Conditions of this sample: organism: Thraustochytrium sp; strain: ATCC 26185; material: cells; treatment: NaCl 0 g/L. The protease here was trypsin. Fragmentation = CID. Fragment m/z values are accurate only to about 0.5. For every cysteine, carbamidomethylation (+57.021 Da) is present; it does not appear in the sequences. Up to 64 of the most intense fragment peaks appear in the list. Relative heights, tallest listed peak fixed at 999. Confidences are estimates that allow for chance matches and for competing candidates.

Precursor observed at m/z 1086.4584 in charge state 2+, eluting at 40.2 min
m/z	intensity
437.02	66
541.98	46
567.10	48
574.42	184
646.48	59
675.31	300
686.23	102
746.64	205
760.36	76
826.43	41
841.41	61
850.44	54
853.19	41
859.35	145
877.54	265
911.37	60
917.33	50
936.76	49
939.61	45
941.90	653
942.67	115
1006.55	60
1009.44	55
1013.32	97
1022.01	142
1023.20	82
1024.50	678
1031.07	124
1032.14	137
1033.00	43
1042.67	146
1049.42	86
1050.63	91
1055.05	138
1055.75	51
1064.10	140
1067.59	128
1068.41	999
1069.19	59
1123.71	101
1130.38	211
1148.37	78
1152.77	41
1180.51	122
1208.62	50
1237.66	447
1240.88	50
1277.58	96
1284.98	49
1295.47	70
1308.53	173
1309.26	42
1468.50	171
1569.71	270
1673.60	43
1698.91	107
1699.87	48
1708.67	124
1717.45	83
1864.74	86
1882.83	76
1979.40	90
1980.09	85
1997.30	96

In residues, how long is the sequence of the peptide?
19 residues in total.

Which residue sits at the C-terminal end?
Arginine, R.

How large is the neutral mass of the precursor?
Evaluating 2 × (m/z − 1.00728) gives 2170.902 Da.

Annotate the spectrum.
mz,ion
437.02,y3
574.42,y4
675.31,y5
746.64,y6
877.54,y7
1024.50,y8
1123.71,y9
1180.51,y10
1237.66,y11
1308.53,y12
1468.50,y13
1569.71,y14
1698.91,y15
1022.01,y18^2+
1049.42,b10
1148.37,b11
1295.47,b12
1006.55,y8-H2O
686.23,b6-H2O
917.33,b8-H2O
1130.38,b11-H2O
1277.58,b12-H2O
1864.74,b17-H2O
859.35,y7-H2O or b16-H2O^2+
941.90,y17^2+ or b17^2+
1699.87,y15 isotope

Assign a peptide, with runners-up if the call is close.
1. ECPSETCAGGVFMATHFDR - 99%

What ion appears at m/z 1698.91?
The m/z 1698.91 peak is y15, meaning the last 15 residues (ETCAGGVFMATHFDR), charge 1+.